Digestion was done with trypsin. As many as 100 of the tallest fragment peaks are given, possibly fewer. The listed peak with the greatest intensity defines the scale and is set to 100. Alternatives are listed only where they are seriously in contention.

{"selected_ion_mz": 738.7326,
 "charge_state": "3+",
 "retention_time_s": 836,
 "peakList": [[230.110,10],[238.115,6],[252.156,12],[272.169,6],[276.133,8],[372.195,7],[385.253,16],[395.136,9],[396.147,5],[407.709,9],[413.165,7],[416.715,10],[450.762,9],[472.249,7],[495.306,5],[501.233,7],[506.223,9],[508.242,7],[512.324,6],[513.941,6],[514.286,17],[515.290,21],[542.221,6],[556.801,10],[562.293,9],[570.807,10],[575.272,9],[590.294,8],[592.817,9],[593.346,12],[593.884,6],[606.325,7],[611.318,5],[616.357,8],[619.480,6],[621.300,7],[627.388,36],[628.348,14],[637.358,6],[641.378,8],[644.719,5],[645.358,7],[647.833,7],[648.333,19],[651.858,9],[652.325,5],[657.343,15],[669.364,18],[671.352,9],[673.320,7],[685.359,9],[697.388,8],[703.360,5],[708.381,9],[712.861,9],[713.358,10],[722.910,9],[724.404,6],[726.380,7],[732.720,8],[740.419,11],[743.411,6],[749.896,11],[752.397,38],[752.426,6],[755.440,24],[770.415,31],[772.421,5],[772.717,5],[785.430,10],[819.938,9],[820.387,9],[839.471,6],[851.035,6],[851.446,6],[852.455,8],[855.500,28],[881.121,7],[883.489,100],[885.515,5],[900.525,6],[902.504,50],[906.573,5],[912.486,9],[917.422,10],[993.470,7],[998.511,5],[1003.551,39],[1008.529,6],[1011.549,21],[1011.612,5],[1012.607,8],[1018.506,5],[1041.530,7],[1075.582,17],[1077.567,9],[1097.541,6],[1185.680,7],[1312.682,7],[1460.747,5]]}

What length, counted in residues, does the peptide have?
Number of residues: 19.

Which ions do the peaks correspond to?
272.169: y2+ | 385.253: y3+ | 627.388: y5+ | 755.440: y6+ | 902.504: y7+ | 1003.551: y8+ | 1008.529: y17++ | 669.364: b6+ | 770.415: b7+ | 883.489: b8+ | 1011.549: b9+ | 570.807: b10++ | 606.325: b11++ | 1312.682: b12+ | 657.343: y11-H2O++ | 752.397: b7-H2O+ | 562.293: b10-NH3++ | 647.833: b12-H2O++ | 648.333: b12-NH3++ | 855.500: a8+ | 732.720: p-H2O+++ | 276.133: internal FQ

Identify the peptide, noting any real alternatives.
VVNRAETLQEATFQLELPR [high, 99%]